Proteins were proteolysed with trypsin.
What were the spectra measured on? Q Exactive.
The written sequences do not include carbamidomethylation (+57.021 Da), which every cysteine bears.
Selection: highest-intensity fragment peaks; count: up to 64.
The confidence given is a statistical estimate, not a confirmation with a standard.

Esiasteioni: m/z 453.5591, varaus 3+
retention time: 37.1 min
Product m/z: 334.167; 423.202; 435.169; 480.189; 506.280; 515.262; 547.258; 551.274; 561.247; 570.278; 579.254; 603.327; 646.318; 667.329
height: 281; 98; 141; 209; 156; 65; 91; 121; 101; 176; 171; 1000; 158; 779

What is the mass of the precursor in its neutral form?
1357.655 Da [(m/z − 1.00728) × 3].

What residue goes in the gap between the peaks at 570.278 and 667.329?
The spacing comes out at 97.051. That corresponds to proline (P), residue mass 97.053.

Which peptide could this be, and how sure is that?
{"QGM(+15.99)FVIPFM(+15.99)TR": "99%"}

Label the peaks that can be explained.
334.167 y5²⁺, 423.202 y3, 480.189 b4, 515.262 b5-CH4SO, 561.247 b5-H2O, 570.278 y4, 579.254 b5, 603.327 y5-CH4SO, 667.329 y5